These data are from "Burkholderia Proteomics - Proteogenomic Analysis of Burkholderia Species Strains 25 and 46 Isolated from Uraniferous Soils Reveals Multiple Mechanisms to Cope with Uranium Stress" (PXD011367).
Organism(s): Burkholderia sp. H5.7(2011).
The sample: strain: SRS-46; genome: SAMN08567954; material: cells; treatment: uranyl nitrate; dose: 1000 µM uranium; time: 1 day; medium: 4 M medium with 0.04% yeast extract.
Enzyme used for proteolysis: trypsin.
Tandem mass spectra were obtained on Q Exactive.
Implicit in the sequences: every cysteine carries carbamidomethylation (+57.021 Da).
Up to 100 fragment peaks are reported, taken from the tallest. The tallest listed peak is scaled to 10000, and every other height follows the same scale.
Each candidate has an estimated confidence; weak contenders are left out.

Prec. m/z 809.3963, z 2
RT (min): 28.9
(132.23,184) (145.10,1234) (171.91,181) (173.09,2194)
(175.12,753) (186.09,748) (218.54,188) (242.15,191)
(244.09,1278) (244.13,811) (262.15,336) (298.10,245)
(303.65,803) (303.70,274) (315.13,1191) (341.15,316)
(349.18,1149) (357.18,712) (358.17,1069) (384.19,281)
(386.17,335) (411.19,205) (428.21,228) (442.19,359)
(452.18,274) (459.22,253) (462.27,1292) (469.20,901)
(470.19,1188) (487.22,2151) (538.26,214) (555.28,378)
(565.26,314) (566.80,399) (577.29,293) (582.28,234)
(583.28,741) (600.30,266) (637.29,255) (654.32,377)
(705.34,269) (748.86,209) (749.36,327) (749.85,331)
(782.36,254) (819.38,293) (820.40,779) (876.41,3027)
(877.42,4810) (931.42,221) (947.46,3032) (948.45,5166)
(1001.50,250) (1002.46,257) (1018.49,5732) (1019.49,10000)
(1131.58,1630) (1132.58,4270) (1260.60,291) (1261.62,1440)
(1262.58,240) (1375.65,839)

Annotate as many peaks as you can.
m/z 145.10: a(2)
m/z 173.09: b(2)
m/z 175.12: y(1)
m/z 186.09: int AN
m/z 244.09: int NE
m/z 244.13: b(3)
m/z 262.15: y(2)
m/z 315.13: int ANE
m/z 341.15: b(4)-NH3
m/z 349.18: y(3)
m/z 357.18: int NEI
m/z 358.17: b(4)
m/z 386.17: int AANE
m/z 428.21: int ANEI
m/z 459.22: a(5)
m/z 462.27: y(4)
m/z 469.20: b(5)-H2O
m/z 470.19: b(5)-NH3
m/z 487.22: b(5)
m/z 577.29: y(5)
m/z 582.28: b(6)-H2O
m/z 583.28: b(6)-NH3
m/z 600.30: b(6)
m/z 654.32: b(7)-NH3
m/z 705.34: y(6)
m/z 749.85: y(15)-H2O 2+
m/z 782.36: b(9)-NH3
m/z 819.38: y(7)
m/z 876.41: y(8)
m/z 947.46: y(9)
m/z 1018.49: y(10)
m/z 1131.58: y(11)
m/z 1260.60: y(12)

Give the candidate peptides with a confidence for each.
1. TAANEIAAGNQDLSSR	99%

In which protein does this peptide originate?
Methyl-accepting chemotaxis (MCP) signaling domain protein (DM43_887, A0AA88Z2B2, Burkholderia cepacia), residues 360 to 375; number of other genes with the same peptide: 19.

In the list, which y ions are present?
y1, y2, y3, y4, y5, y6, y7, y8, y9, y10, y11 and y12.

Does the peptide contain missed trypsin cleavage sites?
Missed sites: 0.

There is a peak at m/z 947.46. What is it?
The peak at m/z 947.46 is assigned to y(9), which represents the last 9 residues (AGNQDLSSR), charge 1+.